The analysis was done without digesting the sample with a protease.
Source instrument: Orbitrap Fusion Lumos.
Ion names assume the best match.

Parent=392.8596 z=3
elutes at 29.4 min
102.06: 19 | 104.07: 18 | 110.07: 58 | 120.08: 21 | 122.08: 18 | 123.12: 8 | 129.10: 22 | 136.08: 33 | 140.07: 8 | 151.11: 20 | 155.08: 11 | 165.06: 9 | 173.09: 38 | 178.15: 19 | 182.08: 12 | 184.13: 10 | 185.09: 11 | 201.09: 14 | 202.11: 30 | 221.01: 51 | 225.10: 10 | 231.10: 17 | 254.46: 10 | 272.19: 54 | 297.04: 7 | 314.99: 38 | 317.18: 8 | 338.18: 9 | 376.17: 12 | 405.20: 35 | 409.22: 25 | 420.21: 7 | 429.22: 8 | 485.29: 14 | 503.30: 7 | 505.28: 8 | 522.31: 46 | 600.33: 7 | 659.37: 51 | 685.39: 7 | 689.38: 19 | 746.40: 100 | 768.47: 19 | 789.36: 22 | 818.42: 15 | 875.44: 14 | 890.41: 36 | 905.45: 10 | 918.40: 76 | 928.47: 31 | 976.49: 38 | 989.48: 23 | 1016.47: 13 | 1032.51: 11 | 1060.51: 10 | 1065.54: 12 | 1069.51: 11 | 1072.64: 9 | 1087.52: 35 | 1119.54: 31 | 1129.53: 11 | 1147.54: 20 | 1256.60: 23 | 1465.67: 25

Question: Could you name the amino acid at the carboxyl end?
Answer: A (alanine).

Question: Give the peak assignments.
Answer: 409.22 y3 +YRA; 522.31 y4 +I; 659.37 y5 +H; 746.40 y6 +S; 875.44 y7 +E; 976.49 y8 +T; 201.09 b2 +AE; 1087.52 b9; 505.28 y4-NH3; 429.22 y7-H2O++; 1069.51 b9-H2O; 173.09 a2; 338.18 internal SHI; 102.06 E immonium; 110.07 H immonium; 136.08 Y immonium

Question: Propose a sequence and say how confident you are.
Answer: AETESHIYRA
Probability correct: 0.99

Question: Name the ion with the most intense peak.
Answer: What appears at m/z 746.40 is y6, namely the last 6 residues (SHIYRA), charge 1+.

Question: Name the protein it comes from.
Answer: Transmembrane reductase CYB561D2 (CYB561D2, O14569), residues 5 to 14.

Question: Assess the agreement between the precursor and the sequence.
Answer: The error is -0.1 ppm relative to the theoretical m/z of 392.8596.